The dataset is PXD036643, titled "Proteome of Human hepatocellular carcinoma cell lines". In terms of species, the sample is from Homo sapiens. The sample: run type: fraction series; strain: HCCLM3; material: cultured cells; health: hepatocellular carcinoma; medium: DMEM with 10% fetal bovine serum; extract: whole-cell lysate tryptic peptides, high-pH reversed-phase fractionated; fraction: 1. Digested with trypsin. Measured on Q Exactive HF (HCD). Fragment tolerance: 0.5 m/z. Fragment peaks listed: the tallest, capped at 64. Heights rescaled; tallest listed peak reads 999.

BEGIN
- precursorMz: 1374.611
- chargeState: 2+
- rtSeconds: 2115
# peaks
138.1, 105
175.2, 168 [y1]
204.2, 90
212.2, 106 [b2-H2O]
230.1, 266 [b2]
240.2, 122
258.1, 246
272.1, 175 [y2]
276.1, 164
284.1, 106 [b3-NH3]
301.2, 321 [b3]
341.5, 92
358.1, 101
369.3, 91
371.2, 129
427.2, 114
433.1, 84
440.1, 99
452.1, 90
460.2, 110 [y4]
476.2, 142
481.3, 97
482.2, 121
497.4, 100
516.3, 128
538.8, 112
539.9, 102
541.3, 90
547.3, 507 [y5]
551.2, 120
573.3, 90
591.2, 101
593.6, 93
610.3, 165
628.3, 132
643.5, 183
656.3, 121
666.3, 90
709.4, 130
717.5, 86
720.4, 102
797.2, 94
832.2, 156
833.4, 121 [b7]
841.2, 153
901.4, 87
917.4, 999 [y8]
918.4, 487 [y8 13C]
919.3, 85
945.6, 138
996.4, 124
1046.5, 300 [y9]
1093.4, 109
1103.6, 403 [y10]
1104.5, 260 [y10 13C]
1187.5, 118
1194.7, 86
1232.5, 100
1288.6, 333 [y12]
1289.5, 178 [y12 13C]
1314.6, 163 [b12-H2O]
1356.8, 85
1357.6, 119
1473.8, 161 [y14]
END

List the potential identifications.
TQAFQEQEQGQGQGQGEPC(cam)ISSTPR (0.99)

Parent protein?
Protein phosphatase Slingshot homolog 3 (SSH3, Q8TE77), residues 616 to 640.

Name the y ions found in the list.
y1, y2, y4, y5, y8, y9, y10, y12 and y14.

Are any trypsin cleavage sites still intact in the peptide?
None present.

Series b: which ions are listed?
b2, b3 and b7.